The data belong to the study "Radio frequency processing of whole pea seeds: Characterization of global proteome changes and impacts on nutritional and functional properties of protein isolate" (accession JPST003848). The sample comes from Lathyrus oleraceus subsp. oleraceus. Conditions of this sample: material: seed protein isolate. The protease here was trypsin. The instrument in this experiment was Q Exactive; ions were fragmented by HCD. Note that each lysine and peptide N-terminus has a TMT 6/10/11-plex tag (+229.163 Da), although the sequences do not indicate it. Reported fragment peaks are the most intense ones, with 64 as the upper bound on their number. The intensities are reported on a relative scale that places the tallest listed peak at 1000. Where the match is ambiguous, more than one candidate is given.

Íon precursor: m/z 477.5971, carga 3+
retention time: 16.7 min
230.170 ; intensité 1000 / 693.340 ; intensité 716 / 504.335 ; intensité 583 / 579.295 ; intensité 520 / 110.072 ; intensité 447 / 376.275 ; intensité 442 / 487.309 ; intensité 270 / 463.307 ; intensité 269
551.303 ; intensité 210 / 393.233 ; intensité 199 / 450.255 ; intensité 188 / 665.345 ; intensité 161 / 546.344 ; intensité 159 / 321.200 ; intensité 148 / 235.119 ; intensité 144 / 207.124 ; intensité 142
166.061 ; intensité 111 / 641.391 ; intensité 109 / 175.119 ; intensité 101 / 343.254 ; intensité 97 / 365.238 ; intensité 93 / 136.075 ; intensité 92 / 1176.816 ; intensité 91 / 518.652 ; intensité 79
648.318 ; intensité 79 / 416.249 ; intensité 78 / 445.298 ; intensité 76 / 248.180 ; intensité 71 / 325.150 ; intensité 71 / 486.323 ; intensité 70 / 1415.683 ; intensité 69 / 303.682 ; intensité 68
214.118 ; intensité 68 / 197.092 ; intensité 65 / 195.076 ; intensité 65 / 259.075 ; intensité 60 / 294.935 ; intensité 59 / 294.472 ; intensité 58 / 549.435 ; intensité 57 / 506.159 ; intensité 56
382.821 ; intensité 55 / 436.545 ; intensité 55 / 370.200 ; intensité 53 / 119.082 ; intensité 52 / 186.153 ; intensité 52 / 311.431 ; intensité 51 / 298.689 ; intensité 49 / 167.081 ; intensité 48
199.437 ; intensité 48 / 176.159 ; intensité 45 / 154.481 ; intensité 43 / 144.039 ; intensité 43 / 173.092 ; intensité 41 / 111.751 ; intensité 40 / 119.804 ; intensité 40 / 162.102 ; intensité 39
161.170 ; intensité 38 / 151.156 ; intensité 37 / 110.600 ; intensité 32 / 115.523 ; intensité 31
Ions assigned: 376.275 = y1 +K, 504.335 = y2 +Q, 641.391 = y3 +H, 321.200 = y3^2+, 393.233 = b1 +Y, 450.255 = b2 +G, 579.295 = b3 +E, 693.340 = b4 +N, 486.323 = y2-H2O, 487.309 = y2-NH3, 365.238 = a1, 551.303 = a3, 665.345 = a4, 207.124 = int PH-CO, 235.119 = int PH, 110.072 = H immonium, 136.075 = Y immonium, 230.170 = whole tag
Top candidate: YGENPHQK
Conf.: 99%
Runners-up: nothing close
Elemental formula: C58[13C]8H101N15[15N]2O18
Monoisotopic mass: 1429.7720 Da
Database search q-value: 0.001
Observed mass: 1429.769 Da
Stretches of unproven order: none